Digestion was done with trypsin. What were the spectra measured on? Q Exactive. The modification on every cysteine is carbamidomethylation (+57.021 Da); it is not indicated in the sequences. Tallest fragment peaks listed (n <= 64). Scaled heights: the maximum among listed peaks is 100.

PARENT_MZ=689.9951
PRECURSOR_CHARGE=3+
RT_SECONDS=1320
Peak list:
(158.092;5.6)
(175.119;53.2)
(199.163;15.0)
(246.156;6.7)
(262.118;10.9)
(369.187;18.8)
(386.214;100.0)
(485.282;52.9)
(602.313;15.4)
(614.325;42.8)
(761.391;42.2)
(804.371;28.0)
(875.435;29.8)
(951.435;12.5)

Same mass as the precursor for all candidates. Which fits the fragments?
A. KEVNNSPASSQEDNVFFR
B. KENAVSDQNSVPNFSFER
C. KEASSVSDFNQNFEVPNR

(C)
b and y ions with a match: 1 for A, 1 for B and 9 for C.

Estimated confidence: 0.99
Identified fragments: y3 = 386.214, y1 = 175.119, y4 = 485.282, y5 = 614.325, y6 = 761.391, y7 = 875.435, b8 = 804.371, y3-NH3 = 369.187, b6 = 602.313, b9 = 951.435, internal FN = 262.118, y1-NH3 = 158.092